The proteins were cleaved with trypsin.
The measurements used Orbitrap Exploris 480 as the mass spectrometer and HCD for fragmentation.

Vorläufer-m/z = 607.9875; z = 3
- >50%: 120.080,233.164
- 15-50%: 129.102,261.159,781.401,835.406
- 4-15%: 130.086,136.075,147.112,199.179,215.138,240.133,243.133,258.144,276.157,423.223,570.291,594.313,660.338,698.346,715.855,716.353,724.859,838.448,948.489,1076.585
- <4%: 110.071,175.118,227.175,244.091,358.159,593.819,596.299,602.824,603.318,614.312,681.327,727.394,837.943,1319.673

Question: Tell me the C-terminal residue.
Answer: Lysine, K.

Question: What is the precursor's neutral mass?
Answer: Computed: 1820.941 Da. Method: (m/z − 1.00728) × 3.

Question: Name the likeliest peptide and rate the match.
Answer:
- FLLEDQKIHQFFEK, probability 0.99

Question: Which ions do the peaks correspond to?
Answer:
y1: 147.112
y2: 276.157
y3: 423.223
y4: 570.291
y5: 698.346
y6: 835.406
y7: 948.489
y8: 1076.585
y9^2: 602.824
y10: 1319.673
y10^2: 660.338
y11^2: 724.859
y12^2: 781.401
y13^2: 837.943
b2: 261.159
y1-H2O: 129.102
y1-NH3: 130.086
y2-H2O: 258.144
y5-NH3: 681.327
y9-H2O^2: 593.819
y9-NH3^2: 594.313
y11-H2O^2: 715.855
a2: 233.164
LL-CO internal: 199.179
LE-CO internal: 215.138
LL internal: 227.175
LE internal: 243.133
DQ internal: 244.091
LED internal: 358.159
imm. H: 110.071
imm. F: 120.080
y11-H2O^2 13C: 716.353
y13^2 13C: 838.448

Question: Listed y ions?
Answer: y1, y2, y3, y4, y5, y6, y7, y8, y9, y10, y11, y12 and y13.